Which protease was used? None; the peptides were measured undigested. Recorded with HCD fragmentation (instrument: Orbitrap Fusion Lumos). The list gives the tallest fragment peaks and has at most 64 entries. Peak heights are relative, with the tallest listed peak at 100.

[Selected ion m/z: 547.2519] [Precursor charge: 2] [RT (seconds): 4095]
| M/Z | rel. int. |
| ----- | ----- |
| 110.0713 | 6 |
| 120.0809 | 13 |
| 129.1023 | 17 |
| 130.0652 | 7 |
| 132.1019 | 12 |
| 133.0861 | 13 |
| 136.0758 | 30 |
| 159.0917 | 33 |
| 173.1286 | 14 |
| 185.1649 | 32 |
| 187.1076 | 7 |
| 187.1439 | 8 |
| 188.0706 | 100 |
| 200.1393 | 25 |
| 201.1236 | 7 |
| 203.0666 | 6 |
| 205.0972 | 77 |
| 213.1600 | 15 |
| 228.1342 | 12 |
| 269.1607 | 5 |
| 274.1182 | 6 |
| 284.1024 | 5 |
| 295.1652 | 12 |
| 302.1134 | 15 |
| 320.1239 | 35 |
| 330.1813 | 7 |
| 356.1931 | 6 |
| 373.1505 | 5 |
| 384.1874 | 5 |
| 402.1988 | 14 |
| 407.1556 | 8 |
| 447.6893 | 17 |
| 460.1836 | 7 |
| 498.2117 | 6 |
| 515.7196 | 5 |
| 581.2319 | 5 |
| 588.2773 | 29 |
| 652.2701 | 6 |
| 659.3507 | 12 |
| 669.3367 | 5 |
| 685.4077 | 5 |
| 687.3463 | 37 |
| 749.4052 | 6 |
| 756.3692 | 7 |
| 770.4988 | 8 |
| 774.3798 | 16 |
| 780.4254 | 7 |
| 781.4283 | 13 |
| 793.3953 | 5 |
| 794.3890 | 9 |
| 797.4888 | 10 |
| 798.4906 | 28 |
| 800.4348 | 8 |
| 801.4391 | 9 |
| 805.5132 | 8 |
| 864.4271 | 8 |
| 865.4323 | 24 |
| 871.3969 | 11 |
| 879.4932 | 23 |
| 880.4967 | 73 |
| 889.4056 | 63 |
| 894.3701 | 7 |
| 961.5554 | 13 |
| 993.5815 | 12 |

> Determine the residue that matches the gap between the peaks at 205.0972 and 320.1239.
Gap of 115.0267 observed, consistent with residue mass 115.0269 for aspartate (D).

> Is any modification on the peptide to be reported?
No, there is none to report.

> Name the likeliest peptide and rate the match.
KSADWVSDW [0.99]

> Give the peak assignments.
205.0972 (y1) | 889.4056 (b8) | 687.3463 (b6) | 320.1239 (y2) | 159.0917 (immonium W) | 588.2773 (b5) | 774.3798 (b7) | 302.1134 (y2-18) | 402.1988 (b4) | 659.3507 (a6) | 871.3969 (b8-18) | 407.1556 (y3) | 460.1836 (internal-SADW) | 756.3692 (b7-18) | 669.3367 (b6-18) | 373.1505 (internal-ADW) | 384.1874 (b4-18) | 269.1607 (b3-18)

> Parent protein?
BCL2/adenovirus E1B 19 kDa protein-interacting protein 3-like (BNIP3L, O60238), residues 136 to 144.

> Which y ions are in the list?
y1, y2 and y3.